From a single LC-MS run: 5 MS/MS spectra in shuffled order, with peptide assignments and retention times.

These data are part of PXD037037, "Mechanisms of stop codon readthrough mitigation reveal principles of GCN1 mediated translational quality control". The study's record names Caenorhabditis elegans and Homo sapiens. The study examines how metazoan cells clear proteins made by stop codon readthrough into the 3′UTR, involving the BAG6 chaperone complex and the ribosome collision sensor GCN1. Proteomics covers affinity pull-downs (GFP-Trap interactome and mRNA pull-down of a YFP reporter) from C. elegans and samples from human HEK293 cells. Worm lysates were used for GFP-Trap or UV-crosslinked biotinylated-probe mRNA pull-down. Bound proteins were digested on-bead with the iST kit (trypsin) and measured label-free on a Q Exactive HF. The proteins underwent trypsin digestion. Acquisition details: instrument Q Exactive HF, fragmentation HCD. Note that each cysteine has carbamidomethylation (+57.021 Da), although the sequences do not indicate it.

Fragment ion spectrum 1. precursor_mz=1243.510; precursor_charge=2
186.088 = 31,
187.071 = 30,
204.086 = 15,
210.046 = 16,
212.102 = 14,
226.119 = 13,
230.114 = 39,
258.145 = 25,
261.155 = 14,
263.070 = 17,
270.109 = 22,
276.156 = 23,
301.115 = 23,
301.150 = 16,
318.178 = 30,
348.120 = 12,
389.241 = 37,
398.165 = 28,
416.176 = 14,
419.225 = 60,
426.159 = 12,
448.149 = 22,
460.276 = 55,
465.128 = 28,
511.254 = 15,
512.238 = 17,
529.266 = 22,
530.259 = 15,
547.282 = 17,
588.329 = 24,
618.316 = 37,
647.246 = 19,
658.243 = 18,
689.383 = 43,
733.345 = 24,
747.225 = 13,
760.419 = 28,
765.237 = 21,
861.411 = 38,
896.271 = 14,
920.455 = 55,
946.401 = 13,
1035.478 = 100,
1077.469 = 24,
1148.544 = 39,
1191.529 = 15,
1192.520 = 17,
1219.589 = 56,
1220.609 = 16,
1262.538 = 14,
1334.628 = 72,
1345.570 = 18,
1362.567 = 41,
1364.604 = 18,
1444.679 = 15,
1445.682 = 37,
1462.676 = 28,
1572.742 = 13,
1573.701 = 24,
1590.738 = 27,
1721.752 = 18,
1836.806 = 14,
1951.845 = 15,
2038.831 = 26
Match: NADM[Oxidation]SDDMQQDAIDCATQALEK [99%]
Annotation:
b2	186.088
int(AD)	187.071
int(TQ-H2O)	212.102
int(TQ)	230.114
y2-H2O	258.145
int(DM[Oxidation])	263.070
y2	276.156
b3	301.115
int(ATQ)	301.150
y3	389.241
b4	448.149
y4	460.276
int(DM[Oxidation]SD)	465.128
y5	588.329
y6	689.383
b7-H2O	747.225
y7	760.419
b7	765.237
y15++	861.411
b8	896.271
y8	920.455
y9	1035.478
y10	1148.544
y11	1219.589
y12	1334.628
y13-H2O	1444.679
y13-NH3	1445.682
y13	1462.676
y14-H2O	1572.742
y14-NH3	1573.701
y14	1590.738
y15	1721.752
y16	1836.806
y17	1951.845
y18	2038.831
Retention time: 123.8 min

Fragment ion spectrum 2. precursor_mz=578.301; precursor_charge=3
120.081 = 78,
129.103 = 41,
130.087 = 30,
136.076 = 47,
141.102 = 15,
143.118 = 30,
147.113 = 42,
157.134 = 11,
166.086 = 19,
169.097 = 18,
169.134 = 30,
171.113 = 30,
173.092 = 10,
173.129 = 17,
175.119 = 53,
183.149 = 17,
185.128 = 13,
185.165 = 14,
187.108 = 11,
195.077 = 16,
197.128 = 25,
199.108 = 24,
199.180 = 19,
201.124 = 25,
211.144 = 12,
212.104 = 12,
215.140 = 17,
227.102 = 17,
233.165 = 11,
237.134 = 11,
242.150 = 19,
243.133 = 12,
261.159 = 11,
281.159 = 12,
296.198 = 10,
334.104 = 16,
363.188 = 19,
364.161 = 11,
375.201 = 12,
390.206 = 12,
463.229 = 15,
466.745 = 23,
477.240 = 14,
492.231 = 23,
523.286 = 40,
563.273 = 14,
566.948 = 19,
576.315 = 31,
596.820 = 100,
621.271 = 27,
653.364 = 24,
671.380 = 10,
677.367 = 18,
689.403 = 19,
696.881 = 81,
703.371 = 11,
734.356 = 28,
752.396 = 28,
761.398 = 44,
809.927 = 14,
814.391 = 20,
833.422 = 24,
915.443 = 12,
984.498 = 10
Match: NPESLFLLEETRER [99%]
Annotation:
immonium F	120.081
y1	175.119
b2-NH3	195.077
b2	212.104
y4++	281.159
y7++	466.745
y8++	523.286
y9++	596.820
y10++	653.364
y11++	696.881
y12-H2O++	752.396
y12++	761.398
y13++	809.927
Retention time: 113.0 min

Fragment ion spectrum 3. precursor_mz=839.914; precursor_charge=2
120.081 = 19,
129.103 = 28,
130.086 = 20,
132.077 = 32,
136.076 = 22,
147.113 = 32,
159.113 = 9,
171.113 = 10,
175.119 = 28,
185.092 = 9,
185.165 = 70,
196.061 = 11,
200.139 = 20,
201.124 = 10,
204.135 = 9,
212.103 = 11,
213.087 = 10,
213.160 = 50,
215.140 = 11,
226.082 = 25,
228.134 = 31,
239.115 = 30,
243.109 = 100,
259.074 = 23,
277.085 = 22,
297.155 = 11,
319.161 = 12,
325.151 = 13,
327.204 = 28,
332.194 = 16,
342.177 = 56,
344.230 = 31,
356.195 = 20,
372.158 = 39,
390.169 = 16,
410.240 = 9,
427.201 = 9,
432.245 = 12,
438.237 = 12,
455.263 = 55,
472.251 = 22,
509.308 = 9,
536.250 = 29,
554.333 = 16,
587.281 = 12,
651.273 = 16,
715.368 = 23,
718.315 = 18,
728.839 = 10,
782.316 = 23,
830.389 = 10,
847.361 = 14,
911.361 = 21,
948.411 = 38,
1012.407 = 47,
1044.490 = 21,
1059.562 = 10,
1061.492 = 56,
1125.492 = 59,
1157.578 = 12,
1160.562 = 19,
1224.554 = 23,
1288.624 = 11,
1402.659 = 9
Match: VINQVLTEMDGM[Oxidation]NAK [99%]
Annotation:
y1-H2O	129.103
y1-NH3	130.086
y1	147.113
a2	185.165
y2-H2O	200.139
y2-NH3	201.124
b2	213.160
b3	327.204
y3	332.194
int(NQV)	342.177
int(INQ)	356.195
b4-NH3	438.237
b4	455.263
y5-CH4SO	472.251
y5	536.250
b5	554.333
y6-CH4SO	587.281
y6	651.273
y7-CH4SO	718.315
y7	782.316
y8-CH4SO	847.361
y8	911.361
y9-CH4SO	948.411
y9	1012.407
y10-CH4SO	1061.492
y10	1125.492
y11-CH4SO	1160.562
y11	1224.554
y12-CH4SO	1288.624
y13-CH4SO	1402.659
Retention time: 97.9 min

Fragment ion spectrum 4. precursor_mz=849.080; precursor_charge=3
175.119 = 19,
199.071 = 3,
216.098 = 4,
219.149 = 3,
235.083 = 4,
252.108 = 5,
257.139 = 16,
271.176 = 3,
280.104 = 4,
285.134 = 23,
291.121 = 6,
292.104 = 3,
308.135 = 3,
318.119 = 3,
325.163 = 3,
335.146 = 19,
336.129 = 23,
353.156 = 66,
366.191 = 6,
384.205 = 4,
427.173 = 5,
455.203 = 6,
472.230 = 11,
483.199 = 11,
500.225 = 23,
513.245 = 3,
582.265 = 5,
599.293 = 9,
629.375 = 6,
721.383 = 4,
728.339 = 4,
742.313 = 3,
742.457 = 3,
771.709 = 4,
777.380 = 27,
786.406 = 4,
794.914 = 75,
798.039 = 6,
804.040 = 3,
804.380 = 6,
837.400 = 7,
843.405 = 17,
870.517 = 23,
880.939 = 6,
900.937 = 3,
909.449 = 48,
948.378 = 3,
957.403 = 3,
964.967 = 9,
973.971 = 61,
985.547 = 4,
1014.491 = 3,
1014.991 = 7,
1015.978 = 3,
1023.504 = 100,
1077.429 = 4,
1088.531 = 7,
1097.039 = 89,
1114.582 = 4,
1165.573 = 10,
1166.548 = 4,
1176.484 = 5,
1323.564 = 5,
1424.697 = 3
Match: TNHFVEGGDFGNREDQINNLLR [99%]
Annotation:
y1	175.119
b2-NH3	199.071
b2	216.098
int(NH)	252.108
int(HF-CO)	257.139
y2-NH3	271.176
int(HF)	285.134
a3	325.163
b3-H2O	335.146
b3-NH3	336.129
b3	353.156
int(HFV)	384.205
a4	472.230
b4-NH3	483.199
b4	500.225
int(HFVE)	513.245
b5-NH3	582.265
b5	599.293
y5	629.375
y12++	721.383
b6	728.339
y6	742.457
y20+++	777.380
y13-NH3++	786.406
y13++	794.914
prec-NH3+++	843.405
y7	870.517
y15++	880.939
y16-NH3++	900.937
y16++	909.449
b9	957.403
y17-H2O++	964.967
y17++	973.971
y8	985.547
y18-H2O++	1014.491
y18-NH3++	1014.991
y18++	1023.504
y19-NH3++	1088.531
y19++	1097.039
y9	1114.582
y20++	1165.573
Retention time: 109.7 min

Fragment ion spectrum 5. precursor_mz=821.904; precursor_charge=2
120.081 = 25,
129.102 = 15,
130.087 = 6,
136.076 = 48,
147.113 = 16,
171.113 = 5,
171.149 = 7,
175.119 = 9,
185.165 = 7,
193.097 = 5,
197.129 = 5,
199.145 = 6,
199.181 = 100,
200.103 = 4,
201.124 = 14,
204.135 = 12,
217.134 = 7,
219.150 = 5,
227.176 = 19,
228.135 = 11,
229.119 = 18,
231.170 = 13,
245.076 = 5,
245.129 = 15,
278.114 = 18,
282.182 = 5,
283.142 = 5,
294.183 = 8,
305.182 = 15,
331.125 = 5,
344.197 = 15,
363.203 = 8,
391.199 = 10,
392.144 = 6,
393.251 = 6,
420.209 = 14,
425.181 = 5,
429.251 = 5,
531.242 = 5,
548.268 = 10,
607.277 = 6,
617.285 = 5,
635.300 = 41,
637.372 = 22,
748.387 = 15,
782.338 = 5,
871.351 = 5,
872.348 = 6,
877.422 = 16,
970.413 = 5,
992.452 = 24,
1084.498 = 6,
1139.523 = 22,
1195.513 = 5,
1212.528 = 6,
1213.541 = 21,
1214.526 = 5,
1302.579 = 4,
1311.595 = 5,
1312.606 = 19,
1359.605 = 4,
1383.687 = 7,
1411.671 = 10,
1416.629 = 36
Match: LIGGYFDEISQDTGK [99%]
Annotation:
immonium F	120.081
y1-H2O	129.102
y1-NH3	130.087
immonium Y	136.076
y1	147.113
int(IG)	171.113
a2	199.181
int(IS)	201.124
y2	204.135
b2	227.176
int(IGG)	228.135
int(DE)	245.076
int(GGY)	278.114
y3	305.182
int(SQD)	331.125
int(IGGY)	391.199
int(FDE)	392.144
y4	420.209
int(GGYF)	425.181
y5-NH3	531.242
y5	548.268
y6-H2O	617.285
y6	635.300
y7	748.387
y8	877.422
y9	992.452
y10	1139.523
y11	1302.579
y12	1359.605
y13	1416.629
Retention time: 122.5 min